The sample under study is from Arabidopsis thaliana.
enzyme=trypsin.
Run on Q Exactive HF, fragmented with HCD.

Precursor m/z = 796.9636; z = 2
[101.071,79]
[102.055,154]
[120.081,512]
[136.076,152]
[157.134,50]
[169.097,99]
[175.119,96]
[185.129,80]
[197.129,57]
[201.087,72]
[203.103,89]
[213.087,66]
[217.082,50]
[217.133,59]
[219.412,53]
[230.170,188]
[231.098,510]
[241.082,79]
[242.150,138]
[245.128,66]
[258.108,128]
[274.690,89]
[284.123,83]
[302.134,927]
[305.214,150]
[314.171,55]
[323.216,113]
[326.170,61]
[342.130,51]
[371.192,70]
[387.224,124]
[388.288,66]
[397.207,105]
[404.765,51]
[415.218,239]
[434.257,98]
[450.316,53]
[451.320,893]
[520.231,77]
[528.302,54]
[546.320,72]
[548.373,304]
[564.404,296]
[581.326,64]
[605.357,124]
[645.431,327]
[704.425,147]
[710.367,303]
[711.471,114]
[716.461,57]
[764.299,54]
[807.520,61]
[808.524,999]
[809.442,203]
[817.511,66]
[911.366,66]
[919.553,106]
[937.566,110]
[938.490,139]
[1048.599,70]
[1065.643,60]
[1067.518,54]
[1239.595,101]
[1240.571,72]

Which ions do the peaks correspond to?
451.320 [y(1)]; 564.404 [y(2)]; 711.471 [y(3)]; 808.524 [y(4)]; 937.566 [y(5)]; 231.098 [b(2)]; 302.134 [b(3)]; 415.218 [b(4)]; 528.302 [b(5)]; 919.553 [y(5)-H2O]; 1048.599 [y(6)-NH3]; 213.087 [b(2)-H2O]; 284.123 [b(3)-H2O]; 397.207 [b(4)-H2O]; 203.103 [a(2)]; 387.224 [a(4)]; 157.134 [AL-CO internal]; 185.129 [AL internal]; 201.087 [EA internal]; 217.133 [PF-CO internal]; 242.150 [LQ internal]; 245.128 [PF internal]; 258.108 [QE internal]; 314.171 [EAL internal]; 371.192 [LQE internal]; 101.071 [imm Q]; 102.055 [imm E]; 120.081 [imm F]; 305.214 [tag ion]

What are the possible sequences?
TEALLQEPFLK(tmtpro) (confidence 0.99)